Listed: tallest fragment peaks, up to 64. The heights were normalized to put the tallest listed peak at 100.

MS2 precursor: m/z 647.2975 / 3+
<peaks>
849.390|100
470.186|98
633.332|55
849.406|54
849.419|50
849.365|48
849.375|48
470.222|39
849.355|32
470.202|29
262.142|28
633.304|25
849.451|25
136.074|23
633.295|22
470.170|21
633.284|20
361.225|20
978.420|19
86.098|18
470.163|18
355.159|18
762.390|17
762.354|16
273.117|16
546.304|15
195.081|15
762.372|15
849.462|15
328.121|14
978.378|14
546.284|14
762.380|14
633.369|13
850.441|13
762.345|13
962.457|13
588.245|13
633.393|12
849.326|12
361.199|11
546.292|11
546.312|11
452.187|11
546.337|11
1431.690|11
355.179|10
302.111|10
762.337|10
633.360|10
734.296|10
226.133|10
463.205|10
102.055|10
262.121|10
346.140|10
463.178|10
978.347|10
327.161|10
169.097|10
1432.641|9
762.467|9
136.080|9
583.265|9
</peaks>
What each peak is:
- y2, 262.14
- y3, 361.20
- y5, 546.28
- y6, 633.33
- y7, 762.35
- y8, 849.39
- y9, 962.46
- y14, 1431.69
- b7, 734.30
- b9, 978.38
- b3-H2O, 328.12
- b5-H2O, 588.25
- a1, 102.06
- int SGQ, 273.12
- int PAGE, 355.16
- int PAGED, 470.19
- int PAGEDL, 583.27
- imm(L/I), 86.10
- imm(Y), 136.07
Candidates, best first:
1. ETDYPAGEDLSESGQVDK: 0.99
PTMs: none | Theoretical neutral mass: 1938.8331 Da | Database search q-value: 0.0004 | Precursor neutral mass: 1938.871 Da

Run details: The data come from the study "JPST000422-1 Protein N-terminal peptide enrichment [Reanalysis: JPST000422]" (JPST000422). Digestion protease: trypsin. The instrument in this experiment was Orbitrap Fusion Lumos.